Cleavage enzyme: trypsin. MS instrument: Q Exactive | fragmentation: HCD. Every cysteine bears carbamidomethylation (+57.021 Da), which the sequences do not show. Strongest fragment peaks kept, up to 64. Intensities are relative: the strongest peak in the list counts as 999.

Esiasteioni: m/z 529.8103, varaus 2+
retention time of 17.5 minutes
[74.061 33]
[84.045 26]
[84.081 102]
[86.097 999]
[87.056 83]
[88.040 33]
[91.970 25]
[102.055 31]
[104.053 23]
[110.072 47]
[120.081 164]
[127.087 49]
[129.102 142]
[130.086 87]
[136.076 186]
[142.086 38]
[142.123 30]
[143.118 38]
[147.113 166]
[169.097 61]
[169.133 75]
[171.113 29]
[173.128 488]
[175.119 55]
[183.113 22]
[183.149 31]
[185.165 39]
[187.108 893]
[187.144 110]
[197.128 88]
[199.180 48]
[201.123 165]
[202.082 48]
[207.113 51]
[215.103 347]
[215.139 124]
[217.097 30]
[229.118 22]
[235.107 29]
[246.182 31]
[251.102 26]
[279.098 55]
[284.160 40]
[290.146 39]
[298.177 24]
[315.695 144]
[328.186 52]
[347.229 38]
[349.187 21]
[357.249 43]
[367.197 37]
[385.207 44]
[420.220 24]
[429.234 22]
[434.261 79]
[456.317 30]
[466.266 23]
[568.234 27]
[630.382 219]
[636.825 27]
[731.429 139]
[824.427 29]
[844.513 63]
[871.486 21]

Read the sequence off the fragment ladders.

Neutral precursor mass: 1057.606 Da, from m/z 529.8103 at charge 2+.

y series, reading in from the C-terminus, initial value water plus a proton (19.018):
y1 147.113: +128.095 = K
y2 246.182: +99.069 = V
y3 347.229: +101.047 = T
y4 434.261: +87.032 = S
y6 630.382: +196.121 = a mass that would fit P + V
y7 731.429: +101.047 = T
y8 844.513: +113.084 = L/I
Remainder from the last y ion to MH+: 214.10 = a mass that would fit D + V

For the b series, read from the N-terminus and start from a proton (1.007):
b2 215.103: +214.096 = a mass that would fit D + V
b3 328.186: +113.083 = L/I
b4 429.234: +101.048 = T

That gives [gap 214.096]LT[gap 196.121]STVK; these steps do not settle the rest. Each L may be isoleucine.

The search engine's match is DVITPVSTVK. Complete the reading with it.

The gap of 214.096 is DV, calculated 214.095.
The gap of 196.121 is PV, calculated 196.121.
Total: 1057.602 Da calculated, 1057.606 Da from the precursor.

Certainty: 99%
Ions assigned:
ion	m/z
imm T	74.06
imm K-NH3	84.08
imm L/I	86.10
a1	88.04
y1-H2O	129.10
y1-NH3	130.09
y1	147.11
int PV-CO	169.13
int TV-CO	173.13
int TV-H2O	183.11
a2	187.11
int IT-CO	187.14
int PV	197.13
int TV	201.12
b2	215.10
int IT	215.14
y2	246.18
int PVS	284.16
int TPV	298.18
y6(2+)	315.70
b3	328.19
y3	347.23
int TPVS	385.21
b4	429.23
y4	434.26
y6	630.38
y7	731.43
y8	844.51